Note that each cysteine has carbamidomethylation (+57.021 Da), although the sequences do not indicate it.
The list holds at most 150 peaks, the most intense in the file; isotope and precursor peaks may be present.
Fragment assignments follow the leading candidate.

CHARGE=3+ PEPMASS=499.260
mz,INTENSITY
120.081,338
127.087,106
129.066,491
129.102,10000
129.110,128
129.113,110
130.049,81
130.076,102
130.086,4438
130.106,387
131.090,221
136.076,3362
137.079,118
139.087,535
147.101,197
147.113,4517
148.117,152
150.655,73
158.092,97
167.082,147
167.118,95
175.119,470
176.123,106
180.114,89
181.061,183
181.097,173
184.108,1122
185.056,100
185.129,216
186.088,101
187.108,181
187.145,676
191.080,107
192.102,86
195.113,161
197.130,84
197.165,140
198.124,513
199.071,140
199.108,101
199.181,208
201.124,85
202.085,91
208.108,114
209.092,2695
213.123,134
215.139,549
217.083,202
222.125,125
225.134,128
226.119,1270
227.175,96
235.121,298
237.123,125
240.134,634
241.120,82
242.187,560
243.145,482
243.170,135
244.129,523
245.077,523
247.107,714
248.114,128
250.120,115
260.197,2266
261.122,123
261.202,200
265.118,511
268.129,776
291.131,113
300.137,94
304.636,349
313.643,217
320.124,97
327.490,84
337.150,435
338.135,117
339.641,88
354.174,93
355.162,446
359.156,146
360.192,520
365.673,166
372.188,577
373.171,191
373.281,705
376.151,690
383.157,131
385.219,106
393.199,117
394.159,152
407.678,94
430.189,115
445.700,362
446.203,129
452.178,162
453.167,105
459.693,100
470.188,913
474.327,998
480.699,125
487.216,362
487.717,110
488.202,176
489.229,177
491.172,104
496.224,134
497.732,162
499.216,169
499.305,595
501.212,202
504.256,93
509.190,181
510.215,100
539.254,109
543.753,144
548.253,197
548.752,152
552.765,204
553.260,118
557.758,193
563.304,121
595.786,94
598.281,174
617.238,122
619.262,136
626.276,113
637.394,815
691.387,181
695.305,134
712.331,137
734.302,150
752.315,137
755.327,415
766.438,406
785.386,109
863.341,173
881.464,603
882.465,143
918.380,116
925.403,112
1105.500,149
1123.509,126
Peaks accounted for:
y(1)-H2O	129.102
y(1)-NH3	130.086
y(1)-NH3+i	131.090
immonium Y	136.076
immonium Y+i	137.079
y(1)	147.113
y(1)+i	148.117
y(3)^2	187.145
internal TL-H2O	197.130
internal LL-CO	199.181
internal TL	215.139
internal ED-CO	217.083
b(2)-H2O	225.134
b(2)-NH3	226.119
internal LL	227.175
internal YT-CO	237.123
y(2)-H2O	242.187
b(2)	243.145
y(2)-NH3	243.170
internal DK	244.129
internal ED	245.077
internal YT-H2O	247.107
y(2)	260.197
y(2)+i	261.202
internal YT	265.118
b(3)-H2O	354.174
b(3)-NH3	355.162
internal DKD	359.156
b(6)^2	365.673
b(3)	372.188
internal KED	373.171
y(3)	373.281
internal EYT-H2O	376.151
internal EYT	394.159
b(7)^2	430.189
b(4)-NH3	470.188
y(4)	474.327
b(4)	487.216
internal EDKD	488.202
internal DEYT	509.190
b(5)-NH3	598.281
y(5)	637.394
b(6)-H2O	712.331
y(6)	766.438
y(7)	881.464
y(7)+i	882.465
Suggested sequence: NKEDKDEYTLLK (secure)
PTMs: none | Elemental formula: C65H106N16O24 | Calculated monoisotopic mass: 1494.7566 Da | Explained intensity: 66% | Bond coverage: 10 of 11 | Protein match: DNA-directed RNA polymerase subunit beta (rpoB, Q73JJ7) | Residues: 699-710 | Stretches of unproven order: N1-K2

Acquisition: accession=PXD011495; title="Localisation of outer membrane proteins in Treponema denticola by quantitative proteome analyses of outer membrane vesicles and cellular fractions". Species sampled: Treponema denticola ATCC 35405. The sample: strain: ATCC 35405. Digestion: trypsin. Recorded with HCD fragmentation (instrument: Q Exactive).